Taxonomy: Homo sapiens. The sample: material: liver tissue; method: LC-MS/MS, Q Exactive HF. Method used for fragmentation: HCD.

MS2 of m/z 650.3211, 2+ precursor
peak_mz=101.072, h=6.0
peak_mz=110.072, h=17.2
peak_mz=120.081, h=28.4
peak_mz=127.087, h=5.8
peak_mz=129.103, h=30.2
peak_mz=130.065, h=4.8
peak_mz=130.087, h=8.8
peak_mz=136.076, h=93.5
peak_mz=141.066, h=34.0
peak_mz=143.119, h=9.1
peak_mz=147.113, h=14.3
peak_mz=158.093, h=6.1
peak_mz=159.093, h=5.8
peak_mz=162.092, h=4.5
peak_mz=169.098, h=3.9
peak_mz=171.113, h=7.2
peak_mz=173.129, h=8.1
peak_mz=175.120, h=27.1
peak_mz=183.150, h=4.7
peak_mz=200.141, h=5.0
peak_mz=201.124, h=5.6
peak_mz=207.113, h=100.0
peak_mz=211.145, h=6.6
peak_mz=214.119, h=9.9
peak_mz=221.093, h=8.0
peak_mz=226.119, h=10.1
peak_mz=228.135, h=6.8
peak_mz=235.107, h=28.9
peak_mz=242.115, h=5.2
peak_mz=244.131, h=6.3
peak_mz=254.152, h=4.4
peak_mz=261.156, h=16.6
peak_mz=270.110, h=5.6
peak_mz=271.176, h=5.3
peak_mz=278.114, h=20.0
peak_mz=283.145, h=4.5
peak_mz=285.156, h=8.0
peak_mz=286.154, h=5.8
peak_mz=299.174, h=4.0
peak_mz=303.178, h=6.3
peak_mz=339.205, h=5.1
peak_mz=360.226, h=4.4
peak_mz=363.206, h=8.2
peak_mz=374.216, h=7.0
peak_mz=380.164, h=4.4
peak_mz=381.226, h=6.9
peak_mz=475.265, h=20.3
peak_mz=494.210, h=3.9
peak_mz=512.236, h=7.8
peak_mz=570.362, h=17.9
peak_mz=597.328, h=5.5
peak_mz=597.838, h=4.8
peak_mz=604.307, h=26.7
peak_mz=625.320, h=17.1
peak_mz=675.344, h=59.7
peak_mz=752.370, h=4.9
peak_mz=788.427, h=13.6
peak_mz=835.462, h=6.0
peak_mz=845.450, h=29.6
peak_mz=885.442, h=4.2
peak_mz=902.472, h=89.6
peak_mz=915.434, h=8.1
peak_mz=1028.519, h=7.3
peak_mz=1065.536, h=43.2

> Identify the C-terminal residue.
Residue: arginine (R).

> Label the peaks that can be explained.
175.120: y1 | 303.178: y2 | 374.216: y3 | 475.265: y4 | 604.307: y5 | 675.344: y6 | 788.427: y7 | 845.450: y8 | 902.472: y9 | 1065.536: y10 | 235.107: b2 | 158.093: y1-NH3 | 286.154: y2-NH3 | 885.442: y9-NH3 | 380.164: b3-H2O | 494.210: b5-H2O | 207.113: a2 | 143.119: int GL-CO | 171.113: int GL | 221.093: int YG | 228.135: int GGL | 278.114: int YGG | 299.174: int GGLA | 101.072: immonium Q | 120.081: immonium F | 136.076: immonium Y

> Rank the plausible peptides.
SFYGGLAETAQR (confidence 99%)

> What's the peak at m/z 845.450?
m/z 845.450 is labelled y8, which refers to the last 8 residues (GLAETAQR), charge 1+.